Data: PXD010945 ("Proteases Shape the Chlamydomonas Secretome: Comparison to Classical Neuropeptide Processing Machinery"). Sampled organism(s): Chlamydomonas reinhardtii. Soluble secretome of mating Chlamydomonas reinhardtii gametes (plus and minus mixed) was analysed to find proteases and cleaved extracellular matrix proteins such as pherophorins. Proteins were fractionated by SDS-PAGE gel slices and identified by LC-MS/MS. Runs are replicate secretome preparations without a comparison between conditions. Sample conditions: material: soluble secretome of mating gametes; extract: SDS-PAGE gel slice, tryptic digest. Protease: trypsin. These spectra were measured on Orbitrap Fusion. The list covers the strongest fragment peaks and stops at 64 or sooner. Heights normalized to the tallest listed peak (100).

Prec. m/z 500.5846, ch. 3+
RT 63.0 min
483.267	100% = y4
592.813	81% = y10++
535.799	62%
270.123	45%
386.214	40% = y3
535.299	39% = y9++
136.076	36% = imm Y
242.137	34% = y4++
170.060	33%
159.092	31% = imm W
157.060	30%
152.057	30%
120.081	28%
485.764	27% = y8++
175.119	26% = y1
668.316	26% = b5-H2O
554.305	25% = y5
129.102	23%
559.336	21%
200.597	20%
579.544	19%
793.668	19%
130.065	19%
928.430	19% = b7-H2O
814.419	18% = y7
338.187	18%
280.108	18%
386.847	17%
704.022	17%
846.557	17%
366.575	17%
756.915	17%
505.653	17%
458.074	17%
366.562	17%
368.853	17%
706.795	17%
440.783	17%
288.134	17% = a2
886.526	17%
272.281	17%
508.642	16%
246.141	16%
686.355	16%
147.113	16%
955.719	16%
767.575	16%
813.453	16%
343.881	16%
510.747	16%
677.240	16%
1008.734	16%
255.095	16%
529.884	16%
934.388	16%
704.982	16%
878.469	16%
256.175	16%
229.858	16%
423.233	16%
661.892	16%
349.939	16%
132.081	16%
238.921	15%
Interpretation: EWDVRPYAPPNR, 99%
Modifications: none | Monoisotopic mass: 1498.7317 Da | Precursor error: +0.2 ppm | Source protein: Uncharacterized protein (CHLRE_06g255400v5, A0A2K3DMA3) | Location: 265-276 | Observed mass: 1498.732 Da